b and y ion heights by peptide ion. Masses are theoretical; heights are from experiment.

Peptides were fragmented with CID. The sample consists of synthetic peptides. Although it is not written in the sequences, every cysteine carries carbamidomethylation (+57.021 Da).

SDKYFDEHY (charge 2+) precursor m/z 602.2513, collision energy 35
moz: 182.0812 y: 3.0 ann: y1
moz: 203.0663 y: 1.2 ann: b2
moz: 319.1401 y: 11.6 ann: y2
moz: 331.1612 y: 10.1 ann: b3
moz: 355.6426 y: 0.3 ann: y5²⁺
moz: 443.1849 y: 0.5 ann: b7²⁺
moz: 448.1827 y: 62.5 ann: y3
moz: 494.2245 y: 32.3 ann: b4
moz: 501.2218 y: 100.0 ann: y7²⁺
moz: 511.7143 y: 78.4 ann: b8²⁺
moz: 558.7353 y: 5.7 ann: y8²⁺
moz: 563.2096 y: 20.2 ann: y4
moz: 641.2930 y: 9.7 ann: b5
moz: 710.2780 y: 56.2 ann: y5
moz: 756.3199 y: 85.6 ann: b6
moz: 873.3414 y: 84.0 ann: y6
moz: 885.3625 y: 15.1 ann: b7
moz: 1001.4363 y: 4.8 ann: y7
moz: 1022.4214 y: 6.0 ann: b8
moz: 1116.4633 y: 0.2 ann: y8

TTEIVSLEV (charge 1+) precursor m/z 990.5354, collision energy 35
moz: 332.1452 y: 4.9 ann: b3
moz: 360.2129 y: 0.4 ann: y3
moz: 445.2293 y: 6.6 ann: b4
moz: 447.2449 y: 1.5 ann: y4
moz: 544.2977 y: 22.7 ann: b5
moz: 546.3134 y: 8.3 ann: y5
moz: 631.3297 y: 13.4 ann: b6
moz: 659.3974 y: 4.5 ann: y6
moz: 744.4138 y: 56.3 ann: b7
moz: 788.4400 y: 2.2 ann: y7
moz: 873.4564 y: 100.0 ann: b8

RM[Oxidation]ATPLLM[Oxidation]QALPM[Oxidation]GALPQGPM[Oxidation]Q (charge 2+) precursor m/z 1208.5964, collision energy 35
moz: 375.1809 y: 0.2 ann: b3
moz: 391.1646 y: 2.3 ann: y3
moz: 448.1860 y: 6.9 ann: y4
moz: 476.2286 y: 3.8 ann: b4
moz: 573.2814 y: 0.1 ann: b5
moz: 576.2446 y: 1.0 ann: y5
moz: 673.2974 y: 72.4 ann: y6
moz: 678.3623 y: 0.1 ann: b12²⁺
moz: 686.3654 y: 2.5 ann: b6
moz: 751.8800 y: 0.4 ann: b13²⁺
moz: 786.3815 y: 11.7 ann: y7
moz: 799.4495 y: 5.5 ann: b7
moz: 815.9093 y: 0.2 ann: b15²⁺
moz: 857.4186 y: 1.0 ann: y8
moz: 872.4514 y: 1.2 ann: b16²⁺
moz: 914.4400 y: 4.0 ann: y9
moz: 946.4849 y: 3.9 ann: b8
moz: 985.0070 y: 2.0 ann: b18²⁺
moz: 1013.5178 y: 3.0 ann: b19²⁺
moz: 1061.4755 y: 1.4 ann: y10
moz: 1074.5435 y: 5.7 ann: b9
moz: 1135.5619 y: 10.5 ann: b21²⁺
moz: 1145.5806 y: 13.7 ann: b10
moz: 1158.5282 y: 100.0 ann: y11
moz: 1258.6647 y: 98.8 ann: b11
moz: 1271.6123 y: 10.5 ann: y12
moz: 1342.6494 y: 3.5 ann: y13
moz: 1355.7174 y: 1.6 ann: b12
moz: 1470.7080 y: 2.8 ann: y14
moz: 1502.7528 y: 5.1 ann: b13
moz: 1559.7743 y: 1.5 ann: b14
moz: 1617.7434 y: 3.5 ann: y15
moz: 1630.8114 y: 13.3 ann: b15
moz: 1730.8274 y: 2.5 ann: y16
moz: 1743.8954 y: 83.5 ann: b16
moz: 1840.9482 y: 0.9 ann: b17
moz: 1843.9115 y: 0.2 ann: y17
moz: 1940.9642 y: 6.1 ann: y18
moz: 1969.0067 y: 8.5 ann: b18

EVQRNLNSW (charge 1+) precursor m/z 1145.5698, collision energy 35
moz: 357.1768 y: 1.8 ann: b3
moz: 406.1721 y: 0.7 ann: y3
moz: 513.2780 y: 27.7 ann: b4
moz: 519.2562 y: 0.2 ann: y4
moz: 627.3209 y: 18.7 ann: b5
moz: 633.2991 y: 2.4 ann: y5
moz: 740.4050 y: 9.8 ann: b6
moz: 789.4002 y: 16.1 ann: y6
moz: 854.4479 y: 24.4 ann: b7
moz: 917.4588 y: 7.6 ann: y7
moz: 941.4799 y: 76.7 ann: b8
moz: 1016.5272 y: 100.0 ann: y8

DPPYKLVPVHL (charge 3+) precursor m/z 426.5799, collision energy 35
moz: 132.1019 y: 1.0 ann: y1
moz: 135.0840 y: 0.1 ann: y2²⁺
moz: 184.6183 y: 0.2 ann: y3²⁺
moz: 213.0870 y: 9.2 ann: b2
moz: 233.1446 y: 19.8 ann: y4²⁺
moz: 269.1608 y: 3.9 ann: y2
moz: 282.6788 y: 2.1 ann: y5²⁺
moz: 301.1526 y: 1.2 ann: b5²⁺
moz: 310.1397 y: 0.7 ann: b3
moz: 339.2209 y: 1.1 ann: y6²⁺
moz: 357.6947 y: 3.9 ann: b6²⁺
moz: 368.2292 y: 2.6 ann: y3
moz: 403.2683 y: 0.8 ann: y7²⁺
moz: 407.2289 y: 62.5 ann: b7²⁺
moz: 455.7553 y: 0.7 ann: b8²⁺
moz: 465.2820 y: 100.0 ann: y4
moz: 473.2031 y: 0.8 ann: b4
moz: 484.8000 y: 2.5 ann: y8²⁺
moz: 505.2895 y: 0.1 ann: b9²⁺
moz: 533.3264 y: 57.1 ann: y9²⁺
moz: 564.3504 y: 2.8 ann: y5
moz: 573.8190 y: 4.5 ann: b10²⁺
moz: 581.8528 y: 0.3 ann: y10²⁺
moz: 601.2980 y: 5.6 ann: b5
moz: 677.4344 y: 0.8 ann: y6
moz: 714.3821 y: 20.0 ann: b6
moz: 805.5294 y: 0.2 ann: y7
moz: 813.4505 y: 6.6 ann: b7
moz: 1009.5717 y: 0.1 ann: b9

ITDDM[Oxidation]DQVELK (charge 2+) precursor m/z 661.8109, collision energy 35
moz: 215.1390 y: 14.2 ann: b2
moz: 260.1969 y: 23.5 ann: y2
moz: 330.1660 y: 4.4 ann: b3
moz: 366.2003 y: 0.1 ann: y6²⁺
moz: 389.2395 y: 31.5 ann: y3
moz: 439.7180 y: 1.9 ann: y7²⁺
moz: 445.1929 y: 11.7 ann: b4
moz: 488.3079 y: 22.4 ann: y4
moz: 497.2315 y: 2.4 ann: y8²⁺
moz: 554.7450 y: 23.6 ann: y9²⁺
moz: 592.2283 y: 5.8 ann: b5
moz: 605.2688 y: 63.0 ann: y10²⁺
moz: 616.3665 y: 14.3 ann: y5
moz: 707.2552 y: 10.2 ann: b6
moz: 731.3934 y: 22.0 ann: y6
moz: 835.3138 y: 9.1 ann: b7
moz: 878.4288 y: 23.8 ann: y7
moz: 934.3823 y: 20.9 ann: b8
moz: 993.4557 y: 23.9 ann: y8
moz: 1063.4248 y: 24.8 ann: b9
moz: 1108.4827 y: 100.0 ann: y9
moz: 1176.5089 y: 17.7 ann: b10
moz: 1209.5304 y: 15.0 ann: y10

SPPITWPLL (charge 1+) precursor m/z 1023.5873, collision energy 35
moz: 342.2387 y: 7.6 ann: y3
moz: 395.2289 y: 4.8 ann: b4
moz: 496.2766 y: 3.5 ann: b5
moz: 528.3181 y: 13.7 ann: y4
moz: 629.3657 y: 4.4 ann: y5
moz: 682.3559 y: 100.0 ann: b6
moz: 742.4498 y: 0.1 ann: y6
moz: 779.4086 y: 4.2 ann: b7
moz: 839.5026 y: 10.1 ann: y7
moz: 892.4927 y: 19.3 ann: b8
moz: 936.5553 y: 2.7 ann: y8

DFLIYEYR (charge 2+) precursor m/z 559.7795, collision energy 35
moz: 175.1190 y: 1.9 ann: y1
moz: 263.1026 y: 21.8 ann: b2
moz: 338.1823 y: 6.2 ann: y2
moz: 372.1898 y: 0.4 ann: y5²⁺
moz: 376.1867 y: 44.1 ann: b3
moz: 428.7318 y: 6.4 ann: y6²⁺
moz: 467.2249 y: 11.4 ann: y3
moz: 489.2708 y: 54.4 ann: b4
moz: 630.2882 y: 100.0 ann: y4
moz: 652.3341 y: 7.3 ann: b5
moz: 743.3723 y: 48.1 ann: y5
moz: 781.3767 y: 5.1 ann: b6
moz: 856.4564 y: 29.3 ann: y6
moz: 944.4400 y: 2.1 ann: b7
moz: 1003.5247 y: 0.1 ann: y7

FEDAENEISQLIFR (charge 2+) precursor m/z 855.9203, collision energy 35
moz: 277.1183 y: 2.9 ann: b2
moz: 322.1874 y: 29.3 ann: y2
moz: 392.1452 y: 8.6 ann: b3
moz: 435.2714 y: 30.6 ann: y3
moz: 463.1823 y: 5.6 ann: b4
moz: 503.2900 y: 1.7 ann: y8²⁺
moz: 548.3555 y: 55.6 ann: y4
moz: 560.3115 y: 0.9 ann: y9²⁺
moz: 592.2249 y: 12.8 ann: b5
moz: 660.3513 y: 2.9 ann: y11²⁺
moz: 676.4141 y: 45.6 ann: y5
moz: 706.2679 y: 9.2 ann: b6
moz: 717.8648 y: 9.4 ann: y12²⁺
moz: 763.4461 y: 100.0 ann: y6
moz: 835.3104 y: 26.5 ann: b7
moz: 876.5302 y: 55.2 ann: y7
moz: 948.3945 y: 25.2 ann: b8
moz: 1005.5728 y: 18.6 ann: y8
moz: 1035.4265 y: 16.9 ann: b9
moz: 1119.6157 y: 37.8 ann: y9
moz: 1163.4851 y: 22.7 ann: b10
moz: 1248.6583 y: 14.5 ann: y10
moz: 1276.5692 y: 20.1 ann: b11
moz: 1319.6954 y: 7.6 ann: y11
moz: 1389.6532 y: 29.2 ann: b12
moz: 1434.7223 y: 8.1 ann: y12
moz: 1536.7217 y: 8.8 ann: b13

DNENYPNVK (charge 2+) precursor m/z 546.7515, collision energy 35
moz: 230.0771 y: 10.8 ann: b2
moz: 246.1812 y: 1.5 ann: y2
moz: 359.1198 y: 9.2 ann: b3
moz: 360.2242 y: 4.2 ann: y3
moz: 432.2165 y: 2.6 ann: y7²⁺
moz: 457.2769 y: 100.0 ann: y4
moz: 473.1627 y: 10.7 ann: b4
moz: 489.2380 y: 3.0 ann: y8²⁺
moz: 620.3402 y: 32.1 ann: y5
moz: 636.2260 y: 48.8 ann: b5
moz: 733.2787 y: 1.3 ann: b6
moz: 734.3832 y: 32.2 ann: y6
moz: 847.3217 y: 1.6 ann: b7
moz: 863.4258 y: 22.1 ann: y7
moz: 946.3901 y: 9.4 ann: b8
moz: 977.4687 y: 0.1 ann: y8

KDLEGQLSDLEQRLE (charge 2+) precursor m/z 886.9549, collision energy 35
moz: 261.1445 y: 1.3 ann: y2
moz: 357.2133 y: 6.7 ann: b3
moz: 417.2456 y: 10.9 ann: y3
moz: 436.2296 y: 0.7 ann: b8²⁺
moz: 486.2558 y: 9.3 ann: b4
moz: 495.2485 y: 0.4 ann: y8²⁺
moz: 543.2773 y: 3.9 ann: b5
moz: 545.3042 y: 46.8 ann: y4
moz: 550.2852 y: 0.2 ann: b10²⁺
moz: 614.8064 y: 0.5 ann: b11²⁺
moz: 644.3306 y: 1.5 ann: y11²⁺
moz: 671.3359 y: 12.2 ann: b6
moz: 674.3468 y: 27.8 ann: y5
moz: 708.8519 y: 0.8 ann: y12²⁺
moz: 756.8863 y: 53.7 ann: b13²⁺
moz: 765.3939 y: 4.3 ann: y13²⁺
moz: 784.4199 y: 24.8 ann: b7
moz: 787.4308 y: 96.4 ann: y6
moz: 813.4283 y: 100.0 ann: b14²⁺
moz: 822.9074 y: 14.9 ann: y14²⁺
moz: 871.4520 y: 11.1 ann: b8
moz: 902.4578 y: 28.2 ann: y7
moz: 986.4789 y: 55.9 ann: b9
moz: 989.4898 y: 79.8 ann: y8
moz: 1099.5630 y: 12.7 ann: b10
moz: 1102.5739 y: 51.3 ann: y9
moz: 1228.6056 y: 27.0 ann: b11
moz: 1230.6324 y: 10.5 ann: y10
moz: 1287.6539 y: 74.4 ann: y11
moz: 1356.6642 y: 6.5 ann: b12
moz: 1416.6965 y: 14.3 ann: y12
moz: 1512.7653 y: 2.5 ann: b13
moz: 1529.7805 y: 21.2 ann: y13
moz: 1625.8494 y: 1.0 ann: b14
moz: 1644.8075 y: 24.8 ann: y14

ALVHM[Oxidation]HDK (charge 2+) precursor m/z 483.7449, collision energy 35
moz: 147.1128 y: 30.8 ann: y1
moz: 185.1284 y: 37.8 ann: b2
moz: 211.1315 y: 6.1 ann: b4²⁺
moz: 262.1397 y: 32.6 ann: y2
moz: 273.6207 y: 20.7 ann: y4²⁺
moz: 284.1969 y: 25.6 ann: b3
moz: 342.1501 y: 53.9 ann: y5²⁺
moz: 353.1787 y: 51.0 ann: b6²⁺
moz: 391.6843 y: 100.0 ann: y6²⁺
moz: 399.1987 y: 18.9 ann: y3
moz: 410.6922 y: 41.2 ann: b7²⁺
moz: 421.2558 y: 69.6 ann: b4
moz: 448.2263 y: 75.2 ann: y7²⁺
moz: 546.2341 y: 83.4 ann: y4
moz: 568.2912 y: 34.7 ann: b5
moz: 683.2930 y: 42.9 ann: y5
moz: 705.3501 y: 62.1 ann: b6
moz: 782.3614 y: 23.6 ann: y6
moz: 820.3770 y: 89.1 ann: b7